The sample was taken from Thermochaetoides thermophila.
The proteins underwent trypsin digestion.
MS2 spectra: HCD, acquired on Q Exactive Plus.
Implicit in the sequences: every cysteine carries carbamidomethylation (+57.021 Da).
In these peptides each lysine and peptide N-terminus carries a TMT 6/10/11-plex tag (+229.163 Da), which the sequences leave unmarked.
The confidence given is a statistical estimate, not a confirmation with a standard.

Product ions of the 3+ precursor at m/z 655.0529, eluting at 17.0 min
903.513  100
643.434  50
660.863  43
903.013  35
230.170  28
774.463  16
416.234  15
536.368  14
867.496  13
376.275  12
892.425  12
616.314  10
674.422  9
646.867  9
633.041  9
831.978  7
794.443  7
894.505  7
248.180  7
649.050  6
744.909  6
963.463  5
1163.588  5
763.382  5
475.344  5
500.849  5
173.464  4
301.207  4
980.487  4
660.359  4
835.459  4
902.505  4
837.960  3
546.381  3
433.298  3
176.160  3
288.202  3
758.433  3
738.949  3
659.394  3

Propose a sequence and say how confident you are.
ADAEFEAKPAVK - very high

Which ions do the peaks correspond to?
y4 = 643.434, b8(2+) = 660.863, intact tag = 230.170, y10(2+) = 774.463, b2 = 416.234, y6(2+) = 536.368, y1 = 376.275, b6 = 892.425, b4 = 616.314, y8(2+) = 674.422, y11(2+) = 831.978, b11(2+) = 794.443, prec-H2O(3+) = 649.050, b10(2+) = 744.909, b7 = 963.463, b5 = 763.382, y2 = 475.344, y5(2+) = 500.849, b1 = 301.207, y3 = 546.381, y9(2+) = 738.949

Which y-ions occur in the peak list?
y1, y2, y3, y4, y5, y6, y8, y9, y10 and y11.

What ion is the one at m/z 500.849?
The signal at m/z 500.849 corresponds to y5(2+), namely the last 5 residues (KPAVK), charge 2+.

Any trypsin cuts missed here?
No.